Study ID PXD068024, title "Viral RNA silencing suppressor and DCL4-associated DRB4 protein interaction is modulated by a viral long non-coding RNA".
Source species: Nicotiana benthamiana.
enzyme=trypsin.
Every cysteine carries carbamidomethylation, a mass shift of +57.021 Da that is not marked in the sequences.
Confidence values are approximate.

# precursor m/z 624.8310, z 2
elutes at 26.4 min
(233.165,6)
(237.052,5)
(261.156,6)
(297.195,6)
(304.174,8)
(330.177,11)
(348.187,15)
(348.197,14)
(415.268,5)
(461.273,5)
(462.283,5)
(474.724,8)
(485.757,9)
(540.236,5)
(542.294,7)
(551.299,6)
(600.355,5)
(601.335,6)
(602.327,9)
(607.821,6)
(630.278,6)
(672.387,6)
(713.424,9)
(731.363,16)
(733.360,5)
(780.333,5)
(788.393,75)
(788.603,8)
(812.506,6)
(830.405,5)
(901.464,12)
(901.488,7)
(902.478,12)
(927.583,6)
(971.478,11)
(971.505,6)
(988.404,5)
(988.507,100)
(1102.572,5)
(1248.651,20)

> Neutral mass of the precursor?
The neutral mass is 1247.647 Da, from (m/z − 1.00728) × 2.

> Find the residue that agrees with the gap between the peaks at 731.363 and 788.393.
Gap: 57.030 | Match: glycine (G) | Residue mass: 57.021

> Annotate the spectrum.
233.165,a2
261.156,b2
330.177,b3-H2O
348.187,b3
461.273,b4
485.757,y9-H2O²⁺
542.294,y10-H2O²⁺
551.299,y10²⁺
602.327,y5
731.363,y6
788.393,y7
901.464,y8
971.478,y9-NH3
988.507,y9
1248.651,p

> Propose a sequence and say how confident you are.
FISIGEQDALR
How sure: very high

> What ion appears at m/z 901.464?
For m/z 901.464, the assignment is y8: the last 8 residues (IGEQDALR), charge 1+.

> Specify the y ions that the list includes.
y5, y6, y7, y8, y9 and y10.